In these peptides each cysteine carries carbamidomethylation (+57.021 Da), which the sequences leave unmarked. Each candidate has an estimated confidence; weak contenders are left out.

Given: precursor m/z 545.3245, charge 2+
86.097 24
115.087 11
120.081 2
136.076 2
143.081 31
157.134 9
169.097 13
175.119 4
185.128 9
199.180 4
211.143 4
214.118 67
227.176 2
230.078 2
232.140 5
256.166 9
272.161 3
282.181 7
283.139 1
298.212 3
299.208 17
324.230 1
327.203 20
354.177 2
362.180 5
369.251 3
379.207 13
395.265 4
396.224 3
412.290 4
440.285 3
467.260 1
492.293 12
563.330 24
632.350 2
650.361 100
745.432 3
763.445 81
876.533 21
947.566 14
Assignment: AAALLSALFGR [almost certain]
Modifications: none
Chemical formula: C50H84N14O13
Monoisotopic mass: 1088.6342 Da
Mass error: +0.2 ppm
Backbone bonds with an ion: 9 of 10
Protein: Glycogen debranching enzyme (SMACR_01428, A0A8S8ZXT7)
Location: 390-400
Organism: Sordaria macrospora
Measured neutral mass: 1088.634 Da
Peptide ends: one end was not made by the enzyme
Explained peaks:
86.097 24 imm(L/I)
115.087 11 a2
120.081 2 imm(F)
136.076 2 unassigned
143.081 31 b2
157.134 9 internal AL-CO
169.097 13 unassigned
175.119 4 y1
185.128 9 internal AL
199.180 4 internal LL-CO
211.143 4 unassigned
214.118 67 b3
227.176 2 internal LL
230.078 2 unassigned
232.140 5 y2
256.166 9 internal AAL
272.161 3 internal LSA
282.181 7 unassigned
283.139 1 unassigned
298.212 3 internal ALL
299.208 17 a4
324.230 1 unassigned
327.203 20 b4
354.177 2 unassigned
362.180 5 y3-NH3
369.251 3 internal AALL
379.207 13 y3
395.265 4 unassigned
396.224 3 unassigned
412.290 4 a5
440.285 3 b5
467.260 1 unassigned
492.293 12 y4
563.330 24 y5
632.350 2 y6-H2O
650.361 100 y6
745.432 3 y7-H2O
763.445 81 y7
876.533 21 y8
947.566 14 y9

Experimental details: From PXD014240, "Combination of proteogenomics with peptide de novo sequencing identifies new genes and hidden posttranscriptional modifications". Organism(s): Sordaria macrospora. Sample details: strain: R19027 (wild type); genotype: wild type; genome: PRJNA391581; material: mycelium; time: 7 days; medium: BMM liquid medium; method: trypsin digestion, pH 8. Digestion enzyme: trypsin.